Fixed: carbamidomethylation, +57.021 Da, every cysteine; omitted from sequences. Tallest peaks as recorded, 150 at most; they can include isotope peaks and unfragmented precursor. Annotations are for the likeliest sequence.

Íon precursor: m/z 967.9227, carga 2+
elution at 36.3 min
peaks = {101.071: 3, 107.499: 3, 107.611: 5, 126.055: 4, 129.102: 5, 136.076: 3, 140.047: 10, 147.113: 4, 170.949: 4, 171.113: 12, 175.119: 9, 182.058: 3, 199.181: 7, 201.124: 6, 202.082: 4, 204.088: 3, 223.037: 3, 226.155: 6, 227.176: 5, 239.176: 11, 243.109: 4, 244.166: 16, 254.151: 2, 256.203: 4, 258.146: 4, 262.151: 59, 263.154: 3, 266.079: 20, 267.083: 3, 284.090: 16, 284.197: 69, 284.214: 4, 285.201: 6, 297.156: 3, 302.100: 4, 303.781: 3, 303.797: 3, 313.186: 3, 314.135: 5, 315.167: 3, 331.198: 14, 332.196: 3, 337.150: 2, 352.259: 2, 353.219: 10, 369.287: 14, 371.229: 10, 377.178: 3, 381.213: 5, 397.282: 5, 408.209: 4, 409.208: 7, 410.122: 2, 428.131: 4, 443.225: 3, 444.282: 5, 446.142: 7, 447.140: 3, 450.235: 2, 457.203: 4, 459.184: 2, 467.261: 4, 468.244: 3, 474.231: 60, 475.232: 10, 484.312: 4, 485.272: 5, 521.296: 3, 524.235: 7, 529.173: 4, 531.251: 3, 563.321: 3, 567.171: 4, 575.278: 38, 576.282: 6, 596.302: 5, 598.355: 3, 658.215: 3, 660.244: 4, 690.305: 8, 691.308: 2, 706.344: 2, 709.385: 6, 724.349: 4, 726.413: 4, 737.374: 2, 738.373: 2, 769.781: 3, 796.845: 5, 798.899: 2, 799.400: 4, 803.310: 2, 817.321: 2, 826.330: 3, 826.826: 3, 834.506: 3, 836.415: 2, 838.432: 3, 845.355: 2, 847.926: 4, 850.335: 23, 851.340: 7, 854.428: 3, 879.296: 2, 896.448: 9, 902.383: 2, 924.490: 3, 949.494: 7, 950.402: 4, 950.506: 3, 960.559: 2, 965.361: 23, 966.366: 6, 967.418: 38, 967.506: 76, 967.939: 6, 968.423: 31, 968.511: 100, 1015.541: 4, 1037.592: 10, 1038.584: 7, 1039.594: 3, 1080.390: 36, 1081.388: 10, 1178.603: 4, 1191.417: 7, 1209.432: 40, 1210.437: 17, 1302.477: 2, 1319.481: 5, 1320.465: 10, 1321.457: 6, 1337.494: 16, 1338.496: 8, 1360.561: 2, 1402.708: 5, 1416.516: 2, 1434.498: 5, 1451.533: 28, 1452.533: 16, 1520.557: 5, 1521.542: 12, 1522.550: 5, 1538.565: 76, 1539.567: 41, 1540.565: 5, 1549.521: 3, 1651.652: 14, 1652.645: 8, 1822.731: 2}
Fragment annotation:
  175.12 y(1) +R
  262.15 y(2) +S
  377.18 y(3) +D
  474.23 y(4) +P
  575.28 y(5) +T
  690.31 y(6) +D
  850.34 y(7) +C
  965.36 y(8) +D
  1080.39 y(9) +N[Deamidated]
  1209.43 y(10) +E
  1337.49 y(11) +Q
  1451.53 y(12) +N
  1538.57 y(13) +S
  769.78 y(13)++
  1651.65 y(14) +I
  826.33 y(14)++
  171.11 b(2) +IG
  284.20 b(3) +I
  397.28 b(4) +I
  484.31 b(5) +S
  598.36 b(6) +N
  726.41 b(7) +Q
  1360.56 b(12)
  457.20 y(4)-NH3
  1191.42 y(10)-H2O
  1319.48 y(11)-H2O
  1320.47 y(11)-NH3
  660.24 y(11)-H2O++
  1434.50 y(12)-NH3
  1520.56 y(13)-H2O
  1521.54 y(13)-NH3
  817.32 y(14)-H2O++
  902.38 y(16)-H2O++
  709.39 b(7)-NH3
  838.43 b(8)-NH3
  256.20 a(3)
  369.29 a(4)
  199.18 int II-CO
  201.12 int IS
  202.08 int SN
  227.18 int II
  243.11 int NQ
  297.16 int ISN-H2O
  314.14 int DTP
  315.17 int ISN
  371.23 int GIIS
  443.23 int ISNQ
  459.18 int SNQE
  101.07 imm(Q)
  263.15 y(2) isotope
  285.20 b(3) isotope
  475.23 y(4) isotope
  576.28 y(5) isotope
  691.31 y(6) isotope
  826.83 y(14)++ isotope
  851.34 y(7) isotope
  966.37 y(8) isotope
  1081.39 y(9) isotope
  1210.44 y(10) isotope
  1338.50 y(11) isotope
  1452.53 y(12) isotope
  1522.55 y(13)-NH3 isotope
  1539.57 y(13) isotope
  1540.57 y(13) 2nd isotope
  1652.65 y(14) isotope
Match: IGIISNQEN[Deamidated]DCDTPDSR (near certain)
Elemental formula: C76H123N23O34S
Matched intensity: 57%
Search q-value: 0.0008
From protein: Uncharacterized protein LOC116287120 isoform X1 (LOC116287120, A0A6P8HAU2)
Location: 256-272
Measured neutral mass: 1933.831 Da

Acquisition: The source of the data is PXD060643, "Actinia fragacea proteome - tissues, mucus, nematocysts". Taxonomy: Actinia fragacea. Sample details: extract: SDT buffer protein extract, trypsin digest. Peptides were generated by digestion with trypsin. Tandem mass spectra were obtained on Q Exactive HF by means of HCD fragmentation.